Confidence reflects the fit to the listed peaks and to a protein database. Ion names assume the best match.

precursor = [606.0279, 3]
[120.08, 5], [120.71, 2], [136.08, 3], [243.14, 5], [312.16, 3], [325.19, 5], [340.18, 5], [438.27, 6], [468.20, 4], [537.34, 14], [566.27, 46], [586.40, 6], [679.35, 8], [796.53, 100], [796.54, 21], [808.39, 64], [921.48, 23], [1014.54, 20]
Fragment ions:
mz,ion
586.40,y5
796.53,y7
566.27,b5
679.35,b6
340.18,b6++
808.39,b7
921.48,b8
243.14,internal-IE
325.19,internal-PIN
438.27,internal-PINL
537.34,internal-PINLV
Proposed peptide: HNTNVIEIVPINLVLK
Assignment confidence: highly likely, 90%
Alternatives: -
Calculated mass: 1815.0618 Da; Error: +0.0 ppm; Backbone bonds with an ion: 6 of 15

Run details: Organisms in this study: Spodoptera frugiperda and Trichoplusia ni. Sample details: strain: High Five; material: cells; extract: tryptic peptides, high pH reversed-phase prefractionated; method: MaxQuant Andromeda peak list, HCD FTMS. The protein sample was treated with trypsin for digestion. Fragment m/z values are singly charged equivalents where a charge could be assigned, and as recorded otherwise.